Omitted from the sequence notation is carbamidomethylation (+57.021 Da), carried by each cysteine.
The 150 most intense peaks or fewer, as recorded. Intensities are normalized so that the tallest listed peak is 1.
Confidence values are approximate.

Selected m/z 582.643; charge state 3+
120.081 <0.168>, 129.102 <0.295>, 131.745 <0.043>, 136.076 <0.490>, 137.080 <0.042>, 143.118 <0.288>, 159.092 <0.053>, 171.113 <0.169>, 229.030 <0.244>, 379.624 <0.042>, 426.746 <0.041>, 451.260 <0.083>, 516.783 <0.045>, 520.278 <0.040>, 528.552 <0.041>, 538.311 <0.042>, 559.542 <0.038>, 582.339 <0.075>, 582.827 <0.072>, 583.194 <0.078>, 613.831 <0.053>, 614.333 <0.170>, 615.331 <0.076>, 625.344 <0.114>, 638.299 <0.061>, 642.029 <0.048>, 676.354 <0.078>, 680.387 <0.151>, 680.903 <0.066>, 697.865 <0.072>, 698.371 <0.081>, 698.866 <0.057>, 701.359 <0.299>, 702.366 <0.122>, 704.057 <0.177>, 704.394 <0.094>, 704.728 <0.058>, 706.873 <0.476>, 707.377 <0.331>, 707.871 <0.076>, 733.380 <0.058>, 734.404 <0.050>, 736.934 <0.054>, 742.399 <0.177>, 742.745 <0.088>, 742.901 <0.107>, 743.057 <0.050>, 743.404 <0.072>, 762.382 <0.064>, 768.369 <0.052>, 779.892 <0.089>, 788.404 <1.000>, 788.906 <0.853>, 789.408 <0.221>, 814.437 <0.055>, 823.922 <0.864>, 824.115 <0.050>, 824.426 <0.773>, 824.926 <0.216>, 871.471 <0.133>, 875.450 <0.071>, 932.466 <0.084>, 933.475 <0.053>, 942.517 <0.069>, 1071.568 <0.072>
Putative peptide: VAYWRQAGLSYIRY
Probability: 0.99
Mods: none
Elemental formula: C83H120N22O20
Bond coverage: 11 of 13
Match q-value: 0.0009
Measured neutral mass: 1744.907 Da
Specificity: one end was not made by the enzyme
Order not fixed by the main ion series: I12-Y14
Ion assignments: y3 451.260, y4 614.333, y5 701.359, y6 814.437, y7 871.471, y8 942.517, y10++ 613.831, y11++ 706.873, y12++ 788.404, y13++ 823.922, b2 171.113, b5 676.354, b7 875.450, b8 932.466, y11-H2O++ 697.865, y11-NH3++ 698.371, y12-NH3++ 779.892, a2 143.118, imm. Y 136.076, imm. W 159.092, imm. Y iso1 137.080, y4 iso1 615.331, y11-NH3++ iso1 698.866, y5 iso1 702.366, y11++ iso1 707.377, y12++ iso1 788.906, y12++ iso2 789.408, y13++ iso1 824.426, y13++ iso2 824.926, b8 iso1 933.475

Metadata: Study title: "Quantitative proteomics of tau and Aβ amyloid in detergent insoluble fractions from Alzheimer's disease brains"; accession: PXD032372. Organism: Homo sapiens. 1% sarkosyl extraction of frontal cortex, 100,000g pellet, trypsin or Lys-N digestion, stable isotope labelled standards, label-free LC-MS/MS on Orbitrap. Conditions of this sample: material: frontal cortex; clinical group: Alzheimer's disease. Digestion enzyme: Lys-N. Instrument and fragmentation method: Orbitrap Eclipse, HCD.